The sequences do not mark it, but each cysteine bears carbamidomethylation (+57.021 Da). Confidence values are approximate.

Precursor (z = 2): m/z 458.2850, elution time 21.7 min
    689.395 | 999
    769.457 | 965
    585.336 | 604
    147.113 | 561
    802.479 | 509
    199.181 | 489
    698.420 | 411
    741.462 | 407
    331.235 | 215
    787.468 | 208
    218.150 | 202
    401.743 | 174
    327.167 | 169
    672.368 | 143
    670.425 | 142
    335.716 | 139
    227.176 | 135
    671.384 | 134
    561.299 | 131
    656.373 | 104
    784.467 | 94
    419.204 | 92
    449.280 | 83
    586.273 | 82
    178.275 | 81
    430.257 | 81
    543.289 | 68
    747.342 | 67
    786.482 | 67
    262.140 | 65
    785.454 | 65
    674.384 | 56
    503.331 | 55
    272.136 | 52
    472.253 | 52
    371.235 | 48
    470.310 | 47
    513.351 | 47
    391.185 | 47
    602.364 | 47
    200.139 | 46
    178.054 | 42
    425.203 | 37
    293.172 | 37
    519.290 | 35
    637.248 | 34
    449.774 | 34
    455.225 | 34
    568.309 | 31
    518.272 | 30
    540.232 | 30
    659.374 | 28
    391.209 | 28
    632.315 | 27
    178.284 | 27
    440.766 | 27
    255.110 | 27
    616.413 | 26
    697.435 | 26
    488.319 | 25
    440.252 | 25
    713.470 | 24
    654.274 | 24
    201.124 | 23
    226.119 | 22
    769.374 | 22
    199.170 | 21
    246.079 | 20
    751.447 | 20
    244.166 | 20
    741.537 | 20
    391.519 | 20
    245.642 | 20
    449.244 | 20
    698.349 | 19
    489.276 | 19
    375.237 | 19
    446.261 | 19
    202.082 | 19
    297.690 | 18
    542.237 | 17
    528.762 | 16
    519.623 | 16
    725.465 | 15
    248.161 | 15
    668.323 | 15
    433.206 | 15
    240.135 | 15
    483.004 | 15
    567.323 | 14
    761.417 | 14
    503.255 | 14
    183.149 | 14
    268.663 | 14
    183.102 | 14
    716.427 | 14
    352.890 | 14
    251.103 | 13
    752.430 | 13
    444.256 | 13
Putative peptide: LLSRDLAK (confident)
Monoisotopic mass: 914.5549 Da
Cleavages seen: 7 of 7
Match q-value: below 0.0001
Measured neutral mass: 914.555 Da
Order taken from the database: none
Matched peaks: 147.113 [y1], 218.150 [y2], 331.235 [y3], 446.261 [y4], 602.364 [y5], 689.395 [y6], 802.479 [y7], 401.743 [y7++], 227.176 [b2], 470.310 [b4], 585.336 [b5], 293.172 [b5++], 698.420 [b6], 769.457 [b7], 200.139 [y2-H2O], 201.124 [y2-NH3], 671.384 [y6-H2O], 672.368 [y6-NH3], 784.467 [y7-H2O], 785.454 [y7-NH3], 567.323 [b5-H2O], 568.309 [b5-NH3], 751.447 [b7-H2O], 752.430 [b7-NH3], 199.181 [a2], 670.425 [a6], 741.462 [a7], 449.280 [precursor-H2O++], 449.774 [precursor-NH3++], 272.136 [int RD], 472.253 [int LSRD]

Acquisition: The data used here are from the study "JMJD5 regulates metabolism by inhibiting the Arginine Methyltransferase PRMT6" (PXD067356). Organisms in this study: Homo sapiens and Mus musculus. Sample conditions: genotype: JMJD5 wild type. The proteins had been digested by trypsin. How were the spectra acquired? On Orbitrap Fusion Lumos, using HCD.